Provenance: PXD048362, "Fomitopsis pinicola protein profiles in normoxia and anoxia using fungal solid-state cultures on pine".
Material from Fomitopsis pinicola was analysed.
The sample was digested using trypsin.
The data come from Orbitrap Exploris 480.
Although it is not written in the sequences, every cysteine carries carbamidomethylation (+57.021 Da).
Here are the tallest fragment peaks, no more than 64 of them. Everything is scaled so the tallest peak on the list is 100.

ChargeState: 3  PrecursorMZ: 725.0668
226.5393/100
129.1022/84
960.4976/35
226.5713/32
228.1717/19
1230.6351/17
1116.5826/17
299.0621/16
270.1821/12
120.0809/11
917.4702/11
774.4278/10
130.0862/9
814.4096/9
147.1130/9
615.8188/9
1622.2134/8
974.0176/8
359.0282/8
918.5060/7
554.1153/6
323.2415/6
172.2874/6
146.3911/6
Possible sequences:
* VKIAFDGLVNGVGEEGKDVVK, probable
PTMs: none; Error: -0.2 ppm; Share of listed intensity explained: 52%; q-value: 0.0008; Protein match: 2,3-bisphosphoglycerate-independent phosphoglycerate mutase (FOMPIDRAFT_1024867, S8E343); Residues: 202-222; Observed mass: 2172.179 Da; Order not shown by the fragments: V1-K2, I3-V9, G11-V12, G13-E14, E15-V20
Ions assigned:
y1-H2O: 129.1022
y9: 960.4976
b2: 228.1717
y12: 1230.6351
y11: 1116.5826
int(GLV): 270.1821
immonium F: 120.0809
y7: 774.4278
y1-NH3: 130.0862
y1: 147.1130
y12++: 615.8188
b3-H2O: 323.2415